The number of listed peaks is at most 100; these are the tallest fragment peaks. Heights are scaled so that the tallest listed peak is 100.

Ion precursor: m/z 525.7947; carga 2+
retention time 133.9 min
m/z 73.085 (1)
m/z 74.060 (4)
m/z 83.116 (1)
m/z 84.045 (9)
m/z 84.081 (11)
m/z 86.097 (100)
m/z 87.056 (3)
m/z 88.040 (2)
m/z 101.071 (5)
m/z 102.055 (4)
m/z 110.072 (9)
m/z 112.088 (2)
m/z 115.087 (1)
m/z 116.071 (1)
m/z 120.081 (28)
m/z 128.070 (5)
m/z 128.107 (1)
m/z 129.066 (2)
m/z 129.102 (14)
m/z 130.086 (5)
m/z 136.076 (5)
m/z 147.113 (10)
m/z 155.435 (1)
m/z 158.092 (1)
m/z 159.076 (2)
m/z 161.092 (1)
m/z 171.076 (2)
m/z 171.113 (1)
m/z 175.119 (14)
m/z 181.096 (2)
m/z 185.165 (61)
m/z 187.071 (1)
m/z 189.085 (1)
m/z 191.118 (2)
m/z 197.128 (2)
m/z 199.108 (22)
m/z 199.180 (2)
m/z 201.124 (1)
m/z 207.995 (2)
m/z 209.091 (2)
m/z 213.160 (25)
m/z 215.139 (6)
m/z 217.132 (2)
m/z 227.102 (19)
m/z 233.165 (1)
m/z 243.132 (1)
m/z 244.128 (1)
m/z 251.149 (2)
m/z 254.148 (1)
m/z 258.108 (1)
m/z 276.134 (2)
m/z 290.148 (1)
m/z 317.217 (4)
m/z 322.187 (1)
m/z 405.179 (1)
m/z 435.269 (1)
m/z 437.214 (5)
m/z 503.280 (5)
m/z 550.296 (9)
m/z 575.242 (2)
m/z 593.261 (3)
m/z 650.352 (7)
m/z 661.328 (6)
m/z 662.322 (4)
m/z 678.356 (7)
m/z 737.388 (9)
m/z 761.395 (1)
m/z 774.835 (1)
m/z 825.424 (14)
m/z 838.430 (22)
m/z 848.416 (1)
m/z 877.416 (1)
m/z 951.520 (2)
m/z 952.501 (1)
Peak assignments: y1 147.113, y3 317.217, y5 503.280, y6 650.352, y7 737.388, y8 838.430, y9 951.520, b2 213.160, y1-H2O 129.102, y1-NH3 130.086, a2 185.165, internal GE-CO 159.076, internal TS-CO 161.092, internal TS-H2O 171.076, internal AV 171.113, internal GE 187.071, internal TS 189.085, internal LT-H2O 197.128, internal LT 215.139, internal GEA 258.108, internal FGEA 405.179, immonium T 74.060, immonium E-H2O 84.045, immonium K-NH3 84.081, immonium L/I 86.097, immonium E 102.055, immonium F 120.081
Top candidate: VLTSFGEAVK [secure, 99%]
PTMs: none
Mass error: -0.8 ppm
Share of listed intensity explained: 66%
Bond coverage: 7 of 9
Precursor neutral mass: 1049.575 Da

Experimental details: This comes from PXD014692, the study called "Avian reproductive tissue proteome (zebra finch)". The biological material was derived from Taeniopygia guttata. The study characterises the germline-restricted chromosome (GRC) of the zebra finch and tests whether GRC-linked gene paralogs are translated. Testes from seven males and ovaries from two females were analysed by gel-fractionated shotgun proteomics, searching for peptides specific to GRC-linked versus autosomal paralogs. Sample conditions: run type: fraction series; extract: RIPA buffer protein extract, SDS-PAGE in-gel tryptic digest. The enzyme used for digestion was trypsin. Measured on Q Exactive (HCD).